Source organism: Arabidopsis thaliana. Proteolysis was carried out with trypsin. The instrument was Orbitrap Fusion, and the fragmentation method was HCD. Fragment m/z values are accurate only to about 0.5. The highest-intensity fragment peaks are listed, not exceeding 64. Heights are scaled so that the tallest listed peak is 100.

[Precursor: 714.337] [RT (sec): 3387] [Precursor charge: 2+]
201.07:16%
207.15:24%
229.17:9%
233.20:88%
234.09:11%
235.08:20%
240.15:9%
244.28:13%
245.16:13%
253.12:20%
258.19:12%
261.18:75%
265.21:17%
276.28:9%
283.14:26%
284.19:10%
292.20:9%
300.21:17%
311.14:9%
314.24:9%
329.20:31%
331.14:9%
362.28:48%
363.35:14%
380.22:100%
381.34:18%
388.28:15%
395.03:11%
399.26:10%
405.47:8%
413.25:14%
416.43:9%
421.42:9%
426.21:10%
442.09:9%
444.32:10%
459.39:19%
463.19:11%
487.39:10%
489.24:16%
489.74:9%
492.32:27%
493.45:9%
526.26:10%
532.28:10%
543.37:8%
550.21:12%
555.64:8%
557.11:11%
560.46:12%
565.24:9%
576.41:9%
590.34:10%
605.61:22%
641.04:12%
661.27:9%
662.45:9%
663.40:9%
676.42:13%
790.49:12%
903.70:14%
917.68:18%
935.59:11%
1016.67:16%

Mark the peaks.
201.07: b2
265.21: y2-H2O
283.14: y2
311.14: b3-H2O
329.20: b3
362.28: y3-H2O
363.35: y3-H2O isotope
380.22: y3
381.34: y3 isotope
492.32: b4
532.28: y5-H2O
550.21: y5
676.42: b6

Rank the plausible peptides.
AEQYLADSGIPYT
Confidence: near certain, 99%
Competing matches: none in contention

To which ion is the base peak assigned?
For m/z 380.22, the assignment is y3: the last 3 residues (PYT), charge 1+.

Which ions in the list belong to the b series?
b2, b3, b4 and b6.

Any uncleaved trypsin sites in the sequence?
There are none.